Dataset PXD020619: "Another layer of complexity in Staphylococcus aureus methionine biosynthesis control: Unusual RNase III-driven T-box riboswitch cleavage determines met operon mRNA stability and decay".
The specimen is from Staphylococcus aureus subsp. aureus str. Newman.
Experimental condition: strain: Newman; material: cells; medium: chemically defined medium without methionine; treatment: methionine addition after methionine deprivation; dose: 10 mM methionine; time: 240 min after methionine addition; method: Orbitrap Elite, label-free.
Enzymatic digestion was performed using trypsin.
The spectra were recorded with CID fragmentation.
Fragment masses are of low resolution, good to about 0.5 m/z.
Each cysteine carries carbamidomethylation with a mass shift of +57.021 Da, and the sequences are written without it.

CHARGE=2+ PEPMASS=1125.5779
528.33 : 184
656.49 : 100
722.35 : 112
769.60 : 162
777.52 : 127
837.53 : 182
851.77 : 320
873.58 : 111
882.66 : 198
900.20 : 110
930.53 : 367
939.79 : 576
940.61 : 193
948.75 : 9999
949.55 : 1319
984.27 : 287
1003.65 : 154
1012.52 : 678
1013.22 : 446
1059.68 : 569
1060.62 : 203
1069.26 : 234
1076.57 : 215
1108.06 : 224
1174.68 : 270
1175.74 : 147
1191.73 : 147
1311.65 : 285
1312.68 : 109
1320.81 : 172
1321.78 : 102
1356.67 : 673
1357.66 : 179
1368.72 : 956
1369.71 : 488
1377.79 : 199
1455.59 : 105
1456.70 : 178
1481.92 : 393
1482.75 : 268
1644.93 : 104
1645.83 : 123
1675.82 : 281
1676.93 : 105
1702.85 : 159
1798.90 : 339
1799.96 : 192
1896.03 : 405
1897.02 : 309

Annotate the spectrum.
851.77 is y16^2, 873.58 is y8, 930.53 is y9, 948.75 is y18^2, 984.27 is y19^2, 1012.52 is y20^2, 1059.68 is y10, 1060.62 is y10 13C, 1069.26 is y21^2, 1076.57 is b11, 1174.68 is y11, 1175.74 is y11 13C, 1191.73 is b12, 1311.65 is y12, 1312.68 is y12 13C, 1368.72 is y13, 1369.71 is y13 13C, 1377.79 is b14, 1481.92 is y14, 1482.75 is y14 13C, 1675.82 is b17, 1676.93 is b17 13C, 1798.90 is y17, 1799.96 is y17 13C, 1896.03 is y18, 1897.02 is y18 13C

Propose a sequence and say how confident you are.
{"LIGAPPGYIGHDEGGQLTEAVR": "almost certain, 99%"}

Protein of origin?
Chaperone protein ClpB (clpB, Q99VB5), residues 650 to 671.